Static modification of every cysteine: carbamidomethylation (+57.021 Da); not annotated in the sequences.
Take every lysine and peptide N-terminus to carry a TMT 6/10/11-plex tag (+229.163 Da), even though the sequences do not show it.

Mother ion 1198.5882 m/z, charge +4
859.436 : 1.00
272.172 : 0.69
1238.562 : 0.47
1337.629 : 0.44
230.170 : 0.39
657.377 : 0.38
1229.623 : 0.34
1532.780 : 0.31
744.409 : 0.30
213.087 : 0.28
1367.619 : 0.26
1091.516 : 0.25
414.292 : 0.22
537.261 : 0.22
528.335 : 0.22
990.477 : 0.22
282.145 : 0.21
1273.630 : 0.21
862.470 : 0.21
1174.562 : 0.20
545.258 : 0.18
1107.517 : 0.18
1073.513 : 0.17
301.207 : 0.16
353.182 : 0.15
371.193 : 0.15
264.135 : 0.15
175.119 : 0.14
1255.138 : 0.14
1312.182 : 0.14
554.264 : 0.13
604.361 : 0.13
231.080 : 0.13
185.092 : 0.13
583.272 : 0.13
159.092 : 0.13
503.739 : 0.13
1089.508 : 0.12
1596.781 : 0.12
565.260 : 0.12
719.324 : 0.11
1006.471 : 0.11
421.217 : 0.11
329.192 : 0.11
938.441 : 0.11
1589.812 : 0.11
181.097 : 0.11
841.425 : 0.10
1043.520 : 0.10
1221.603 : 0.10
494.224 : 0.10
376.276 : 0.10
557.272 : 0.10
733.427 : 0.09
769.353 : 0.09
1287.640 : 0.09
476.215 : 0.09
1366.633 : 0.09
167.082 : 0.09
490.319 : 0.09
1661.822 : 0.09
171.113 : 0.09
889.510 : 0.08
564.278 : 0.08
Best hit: AINESDM[+15.9949]TMVPDPTTAWIDPFMKEPTLSM[+15.9949]ICTIYEPR
Certainty: 85%
Other possibilities: something else 15%
Chemical formula: C205[13C]8H334N46[15N]2O66S5 | Calculated mass: 4790.3067 Da | Mass error: +3.5 ppm | Explained intensity: 64% | Cleavages seen: 16 of 36
Peak assignments:
mz,ion
159.092,imm(W)
175.119,y1
185.092,internal PD-CO
213.087,internal PD
230.170,cleaved tag
272.172,y2
301.207,b1
371.193,internal PTTA
414.292,b2
528.335,b3
557.272,internal PTTAW
564.278,y4
583.272,internal PDPTTA
657.377,b4
733.427,internal PFMK
744.409,b5
841.425,b6-H2O
859.436,b6
862.470,internal PFMKE
938.441,y7
1006.471,b7
1043.520,b8-CH4SO
1089.508,b8-H2O
1107.517,b8
1174.562,b9-CH4SO
1229.623,y18++
1238.562,b9
1273.630,b10-CH4SO
1337.629,b10
1532.780,y13-CH4SO
1596.781,y13
1661.822,y14-CH4SO

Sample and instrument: The biological material was derived from Synechococcus elongatus PCC 7942 = FACHB-805. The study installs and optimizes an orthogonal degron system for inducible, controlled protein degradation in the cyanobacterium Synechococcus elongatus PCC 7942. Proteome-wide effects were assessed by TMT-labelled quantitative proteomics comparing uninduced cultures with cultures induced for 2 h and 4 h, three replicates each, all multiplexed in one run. Experimental condition: strain: PCC 7942; method: TMT labelling, nanoLC-MS/MS Q Exactive HF-X, HCD DDA; mixed conditions: uninduced, 2 h induced, 4 h induced degron system (3 replicates each). Digest: trypsin.